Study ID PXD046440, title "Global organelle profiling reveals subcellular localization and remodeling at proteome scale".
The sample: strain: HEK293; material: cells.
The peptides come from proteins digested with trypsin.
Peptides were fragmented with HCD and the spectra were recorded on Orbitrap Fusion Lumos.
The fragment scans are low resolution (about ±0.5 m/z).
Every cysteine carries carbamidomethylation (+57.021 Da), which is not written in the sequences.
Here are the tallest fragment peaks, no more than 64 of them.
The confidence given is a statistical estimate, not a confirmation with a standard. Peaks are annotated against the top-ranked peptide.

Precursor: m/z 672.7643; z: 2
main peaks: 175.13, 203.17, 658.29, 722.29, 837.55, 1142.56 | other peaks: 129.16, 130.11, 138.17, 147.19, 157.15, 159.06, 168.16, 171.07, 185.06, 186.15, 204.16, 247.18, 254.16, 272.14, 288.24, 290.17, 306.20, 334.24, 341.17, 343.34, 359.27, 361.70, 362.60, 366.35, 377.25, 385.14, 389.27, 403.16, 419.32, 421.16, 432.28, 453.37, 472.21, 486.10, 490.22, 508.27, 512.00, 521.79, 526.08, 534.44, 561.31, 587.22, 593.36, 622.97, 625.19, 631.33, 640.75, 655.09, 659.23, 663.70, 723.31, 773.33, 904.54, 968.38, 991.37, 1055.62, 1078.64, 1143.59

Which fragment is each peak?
[(306.20, "y2 +MR"), (453.37, "y3 +M[Oxidation]"), (625.19, "y5 +GD"), (722.29, "y6 +P"), (361.70, "y6^2"), (837.55, "y7 +D"), (419.32, "y7^2"), (968.38, "y8 +M"), (1055.62, "y9 +S"), (1142.56, "y10 +S"), (203.17, "b2 +TT"), (290.17, "b3 +S"), (377.25, "b4 +S"), (508.27, "b5 +M"), (157.15, "y1-H2O"), (288.24, "y2-H2O"), (185.06, "b2-H2O"), (272.14, "b3-H2O"), (359.27, "b4-H2O"), (490.22, "b5-H2O"), (175.13, "y1 or a2"), (723.31, "y6 iso1"), (1143.59, "y10 iso1")]

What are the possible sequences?
TTSSMDPGDM[Oxidation]MR - 85% or TTSSMDPGDMM[Oxidation]R - 15%
The peaks do not settle the modification site.

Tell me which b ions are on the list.
b2, b3, b4 and b5.

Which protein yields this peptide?
MAP/microtubule affinity-regulating kinase 3 (MARK3, P27448, Homo sapiens), residues 666 to 677.

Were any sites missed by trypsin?
Zero missed sites.

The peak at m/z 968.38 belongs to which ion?
The ion at m/z 968.38 is y8, corresponding to the last 8 residues (MDPGDMMR), charge 1+.